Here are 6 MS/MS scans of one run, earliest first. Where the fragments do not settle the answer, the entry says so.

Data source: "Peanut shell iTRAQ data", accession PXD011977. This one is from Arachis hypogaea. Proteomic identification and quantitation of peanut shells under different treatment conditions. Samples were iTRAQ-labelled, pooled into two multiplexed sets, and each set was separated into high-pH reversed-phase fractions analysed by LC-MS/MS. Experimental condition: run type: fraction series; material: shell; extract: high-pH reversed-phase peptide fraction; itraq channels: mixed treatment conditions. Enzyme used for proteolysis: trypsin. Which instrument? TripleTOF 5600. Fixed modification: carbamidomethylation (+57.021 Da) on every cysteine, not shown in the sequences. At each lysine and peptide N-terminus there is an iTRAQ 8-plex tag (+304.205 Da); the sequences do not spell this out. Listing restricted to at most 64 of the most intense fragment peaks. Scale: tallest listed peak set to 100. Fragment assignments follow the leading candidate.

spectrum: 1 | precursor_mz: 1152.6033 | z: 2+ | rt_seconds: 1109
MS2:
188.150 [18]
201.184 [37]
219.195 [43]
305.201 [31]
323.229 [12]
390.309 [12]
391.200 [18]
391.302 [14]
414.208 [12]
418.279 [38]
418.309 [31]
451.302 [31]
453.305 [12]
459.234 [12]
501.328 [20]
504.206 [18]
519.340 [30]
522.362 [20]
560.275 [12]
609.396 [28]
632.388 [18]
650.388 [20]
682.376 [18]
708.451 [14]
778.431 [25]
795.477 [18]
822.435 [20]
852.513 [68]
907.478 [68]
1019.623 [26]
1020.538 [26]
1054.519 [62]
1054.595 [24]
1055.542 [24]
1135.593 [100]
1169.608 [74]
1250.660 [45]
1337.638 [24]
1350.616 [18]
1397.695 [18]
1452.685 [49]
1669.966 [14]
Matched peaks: 522.362 (y2); 609.396 (y3); 708.451 (y4); 795.477 (y5); 852.513 (y6); 519.340 (b2); 650.388 (b3); 778.431 (b4); 907.478 (b5); 1135.593 (b7); 501.328 (b2-H2O); 390.309 (a1)
Candidates:
1. LTMQEIDNSN[Deamidated]GSVSAK via the M+1 peak, probability 0.60
2. LTMQEIDNSNGSVSAK via the M+2 peak, probability 0.20
3. LTMQEIDN[Deamidated]SNGSVSAK via the M+1 peak, probability 0.05
A deamidated peptide is hard to tell from a heavier isotope of the unmodified one.
Neutral mass: 2303.192 Da (M+1 peak)

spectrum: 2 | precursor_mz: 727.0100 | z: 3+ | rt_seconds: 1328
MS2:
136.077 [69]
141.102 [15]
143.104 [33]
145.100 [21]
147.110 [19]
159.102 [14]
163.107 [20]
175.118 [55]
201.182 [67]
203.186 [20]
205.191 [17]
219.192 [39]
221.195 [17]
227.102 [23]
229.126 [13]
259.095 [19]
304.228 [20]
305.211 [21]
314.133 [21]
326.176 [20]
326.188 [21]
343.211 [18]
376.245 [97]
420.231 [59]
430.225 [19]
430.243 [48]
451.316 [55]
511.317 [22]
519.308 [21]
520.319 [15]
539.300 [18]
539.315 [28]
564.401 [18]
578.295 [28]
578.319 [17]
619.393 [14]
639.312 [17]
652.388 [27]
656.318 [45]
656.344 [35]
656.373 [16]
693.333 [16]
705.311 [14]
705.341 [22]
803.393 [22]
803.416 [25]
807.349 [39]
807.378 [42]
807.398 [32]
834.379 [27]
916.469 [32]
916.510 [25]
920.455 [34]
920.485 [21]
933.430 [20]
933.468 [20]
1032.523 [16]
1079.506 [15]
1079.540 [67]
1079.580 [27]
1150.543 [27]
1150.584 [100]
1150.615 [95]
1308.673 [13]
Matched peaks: 175.118 (y1); 693.333 (b4); 807.378 (b5); 920.455 (b6); 136.077 (immonium Y); 305.211 (whole tag)
Candidates:
1. SADN[Deamidated]NLYVVEGM[Oxidation]QFDR, probability 0.45
Neutral mass: 2178.008 Da

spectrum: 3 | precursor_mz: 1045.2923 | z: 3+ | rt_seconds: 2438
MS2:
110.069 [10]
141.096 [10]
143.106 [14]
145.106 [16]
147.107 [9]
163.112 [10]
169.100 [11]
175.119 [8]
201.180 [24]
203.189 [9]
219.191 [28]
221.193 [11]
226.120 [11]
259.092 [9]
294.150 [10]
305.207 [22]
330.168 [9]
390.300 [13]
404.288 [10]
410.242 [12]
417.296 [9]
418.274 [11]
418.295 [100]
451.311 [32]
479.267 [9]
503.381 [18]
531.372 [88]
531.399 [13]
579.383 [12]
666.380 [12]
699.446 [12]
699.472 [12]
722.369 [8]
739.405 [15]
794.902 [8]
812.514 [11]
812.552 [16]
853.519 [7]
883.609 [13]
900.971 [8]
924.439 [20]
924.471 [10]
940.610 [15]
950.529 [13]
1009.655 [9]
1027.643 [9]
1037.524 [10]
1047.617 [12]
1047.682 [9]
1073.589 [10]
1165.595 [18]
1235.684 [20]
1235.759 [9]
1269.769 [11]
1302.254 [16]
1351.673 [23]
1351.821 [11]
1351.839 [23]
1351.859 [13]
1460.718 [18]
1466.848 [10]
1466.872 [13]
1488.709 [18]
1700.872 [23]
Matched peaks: 451.311 (y1); 883.609 (y2); 1351.859 (y8); 1466.872 (y9); 1302.254 (y20++); 418.295 (b1); 531.372 (b2); 699.472 (b4); 812.552 (b5); 940.610 (b6); 1027.643 (b7); 1269.769 (b9); 390.300 (a1); 503.381 (a2)
Candidates:
1. LIPAIQSIEIVEGN[Deamidated]GGPGTVKK, probability 0.85
2. LIPAIQSIEIVEGNGGPGTVKK via the M+1 peak, probability 0.10
A deamidated peptide is hard to tell from a heavier isotope of the unmodified one.
Mods: deamidation on N14
Precursor mass error: +0.8 ppm
Neutral mass: 3132.855 Da
Residues whose order the peaks leave open: P3-A4, I8-E9, I10-G13, G15-V20

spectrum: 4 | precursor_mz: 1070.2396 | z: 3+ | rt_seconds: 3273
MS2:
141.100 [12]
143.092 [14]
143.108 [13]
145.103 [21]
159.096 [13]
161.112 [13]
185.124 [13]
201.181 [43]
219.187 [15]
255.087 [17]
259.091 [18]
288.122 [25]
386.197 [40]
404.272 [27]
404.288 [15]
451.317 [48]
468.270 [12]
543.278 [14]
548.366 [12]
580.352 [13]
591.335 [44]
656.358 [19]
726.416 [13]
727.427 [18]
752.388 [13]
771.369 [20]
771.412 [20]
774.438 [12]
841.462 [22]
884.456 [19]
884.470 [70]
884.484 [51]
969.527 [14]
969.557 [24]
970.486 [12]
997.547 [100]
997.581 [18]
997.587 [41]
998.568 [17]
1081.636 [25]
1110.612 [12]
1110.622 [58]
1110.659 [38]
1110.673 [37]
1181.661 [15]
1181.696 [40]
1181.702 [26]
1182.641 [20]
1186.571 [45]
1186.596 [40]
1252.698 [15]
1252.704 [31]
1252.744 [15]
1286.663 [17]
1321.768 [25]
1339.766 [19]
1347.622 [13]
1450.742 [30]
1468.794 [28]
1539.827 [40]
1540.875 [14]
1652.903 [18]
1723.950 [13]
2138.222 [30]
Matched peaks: 451.317 (y1); 580.352 (y2); 727.427 (y3); 841.462 (y4); 1186.596 (y7); 404.288 (b1); 656.358 (b3); 386.197 (b4++); 884.484 (b5); 997.547 (b6); 1110.659 (b7); 1181.696 (b8); 591.335 (b8++); 1252.704 (b9); 1339.766 (b10); 1468.794 (b11); 1539.827 (b12); 1652.903 (b13); 1723.950 (b14); 1110.612 (b19-H2O++); 259.091 (int. EE)
Candidates:
1. VHDDLLLAASEALAAQVSEENFEK via the M+1 peak, probability 0.95
Mods: only the fixed ones
Neutral mass: 3207.697 Da (M+1 peak)
Residues whose order the peaks leave open: H2-D3, A15-V17, S18-E20

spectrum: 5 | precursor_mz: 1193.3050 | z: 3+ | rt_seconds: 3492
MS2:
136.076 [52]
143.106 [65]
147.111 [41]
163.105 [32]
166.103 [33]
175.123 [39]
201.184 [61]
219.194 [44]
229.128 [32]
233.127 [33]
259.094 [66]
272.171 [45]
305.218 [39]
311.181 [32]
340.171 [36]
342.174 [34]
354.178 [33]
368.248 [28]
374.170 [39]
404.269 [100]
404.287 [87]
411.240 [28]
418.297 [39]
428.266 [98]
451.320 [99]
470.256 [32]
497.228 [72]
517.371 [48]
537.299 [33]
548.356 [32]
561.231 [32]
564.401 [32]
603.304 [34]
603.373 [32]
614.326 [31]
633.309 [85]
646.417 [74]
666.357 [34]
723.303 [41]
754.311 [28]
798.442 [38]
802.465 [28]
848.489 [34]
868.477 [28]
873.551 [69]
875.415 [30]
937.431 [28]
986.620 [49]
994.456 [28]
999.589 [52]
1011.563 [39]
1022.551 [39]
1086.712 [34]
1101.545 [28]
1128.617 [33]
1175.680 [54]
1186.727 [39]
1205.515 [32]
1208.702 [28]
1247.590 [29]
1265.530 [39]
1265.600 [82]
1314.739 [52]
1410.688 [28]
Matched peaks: 175.123 (y1); 272.171 (y2); 428.266 (y3); 1265.600 (y10); 633.309 (y10++); 404.287 (b1); 517.371 (b2); 646.417 (b3); 873.551 (b5); 986.620 (b6); 1186.727 (b8); 411.240 (y3-NH3); 1247.590 (y10-H2O); 136.076 (immonium Y); 305.218 (whole tag)
Candidates:
1. VLEINLVTFPNVADAILAN[Deamidated]GMFSHYDRPR, probability 0.85
Mods: deamidation on N19
Precursor mass error: +6.3 ppm
Neutral mass: 3576.893 Da
Residues whose order the peaks leave open: I4-N5, V7-T8, F9-N19, G20-D26

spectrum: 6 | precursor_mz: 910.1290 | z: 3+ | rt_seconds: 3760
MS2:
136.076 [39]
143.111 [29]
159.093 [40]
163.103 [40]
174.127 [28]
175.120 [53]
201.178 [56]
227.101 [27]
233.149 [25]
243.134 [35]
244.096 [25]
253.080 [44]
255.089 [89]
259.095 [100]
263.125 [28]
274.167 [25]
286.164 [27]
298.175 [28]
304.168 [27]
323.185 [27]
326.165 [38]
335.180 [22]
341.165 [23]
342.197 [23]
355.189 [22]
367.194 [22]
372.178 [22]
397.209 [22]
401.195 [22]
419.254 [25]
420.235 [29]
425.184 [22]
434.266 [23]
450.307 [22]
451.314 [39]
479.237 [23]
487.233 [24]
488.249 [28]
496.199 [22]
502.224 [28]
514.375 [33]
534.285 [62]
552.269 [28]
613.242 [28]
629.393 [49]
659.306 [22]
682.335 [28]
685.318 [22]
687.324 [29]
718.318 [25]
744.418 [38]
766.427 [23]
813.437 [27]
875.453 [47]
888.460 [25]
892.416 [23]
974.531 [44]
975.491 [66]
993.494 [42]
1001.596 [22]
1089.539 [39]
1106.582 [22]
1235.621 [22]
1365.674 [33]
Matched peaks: 175.120 (y1); 514.375 (y4); 629.393 (y5); 744.418 (y6); 875.453 (y7); 974.531 (y8); 1089.539 (y9); 975.491 (y16++); 420.235 (b1); 534.285 (b2); 993.494 (b7); 1106.582 (b8); 1235.621 (b9); 342.197 (int. DIL)
Candidates:
1. N[Deamidated]NSGTLTLEEFQDVMDDILLR, probability 0.45
2. N[Deamidated]NSGTLTIEEFQDVMDDILLR, probability 0.45
3. NN[Deamidated]SGTLTLEEFQDVMDDILLR, probability 0.10
Neutral mass: 2727.365 Da